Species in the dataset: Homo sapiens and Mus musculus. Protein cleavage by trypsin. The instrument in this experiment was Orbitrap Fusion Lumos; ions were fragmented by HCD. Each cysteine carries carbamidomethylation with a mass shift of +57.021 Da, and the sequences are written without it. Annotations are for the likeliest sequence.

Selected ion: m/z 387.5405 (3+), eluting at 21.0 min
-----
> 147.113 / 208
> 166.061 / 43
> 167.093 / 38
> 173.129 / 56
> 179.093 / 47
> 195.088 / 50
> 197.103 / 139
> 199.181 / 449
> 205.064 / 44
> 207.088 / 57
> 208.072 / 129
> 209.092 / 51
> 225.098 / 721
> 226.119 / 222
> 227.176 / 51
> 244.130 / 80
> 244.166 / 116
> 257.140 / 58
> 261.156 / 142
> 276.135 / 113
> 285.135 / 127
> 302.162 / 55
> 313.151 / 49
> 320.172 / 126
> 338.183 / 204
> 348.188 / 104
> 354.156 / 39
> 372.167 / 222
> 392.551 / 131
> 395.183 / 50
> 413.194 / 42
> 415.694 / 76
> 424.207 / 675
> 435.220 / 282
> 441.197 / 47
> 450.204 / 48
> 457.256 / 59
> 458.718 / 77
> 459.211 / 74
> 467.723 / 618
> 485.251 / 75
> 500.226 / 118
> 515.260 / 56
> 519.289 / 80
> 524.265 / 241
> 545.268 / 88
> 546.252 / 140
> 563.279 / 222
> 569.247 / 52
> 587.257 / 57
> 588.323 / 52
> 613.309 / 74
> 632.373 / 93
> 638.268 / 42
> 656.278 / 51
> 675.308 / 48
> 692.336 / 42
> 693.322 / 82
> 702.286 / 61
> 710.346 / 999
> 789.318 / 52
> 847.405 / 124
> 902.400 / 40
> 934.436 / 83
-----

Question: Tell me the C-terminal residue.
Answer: Residue: lysine (K).

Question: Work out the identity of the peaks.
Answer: 147.113 = y1 +K, 261.156 = y2 +N, 348.188 = y3 +S, 435.220 = y4 +S, 563.279 = y5 +Q, 710.346 = y6 +F, 847.405 = y7 +H, 424.207 = y7(2+), 934.436 = y8 +S, 467.723 = y8(2+), 524.265 = y9(2+) +L, 227.176 = b2 +LL, 244.130 = y2-NH3, 545.268 = y5-H2O, 546.252 = y5-NH3, 692.336 = y6-H2O, 693.322 = y6-NH3, 415.694 = y7-NH3(2+), 458.718 = y8-H2O(2+), 459.211 = y8-NH3(2+), 515.260 = y9-H2O(2+), 199.181 = a2, 197.103 = internal SH-CO, 207.088 = internal SH-H2O, 225.098 = internal SH, 257.140 = internal HF-CO, 276.135 = internal FQ, 285.135 = internal HF, 320.172 = internal LSH-H2O, 338.183 = internal LSH, 354.156 = internal SHF-H2O, 372.167 = internal SHF, 413.194 = internal HFQ, 485.251 = internal LSHF, 500.226 = internal SHFQ

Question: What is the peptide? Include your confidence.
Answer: {"LLSHFQSSNK": "very high, 99%"}

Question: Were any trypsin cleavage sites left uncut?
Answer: The peptide contains none.

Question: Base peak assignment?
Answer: m/z 710.346, ion y6, the last 6 residues (FQSSNK), charge 1+.

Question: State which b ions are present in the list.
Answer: b2.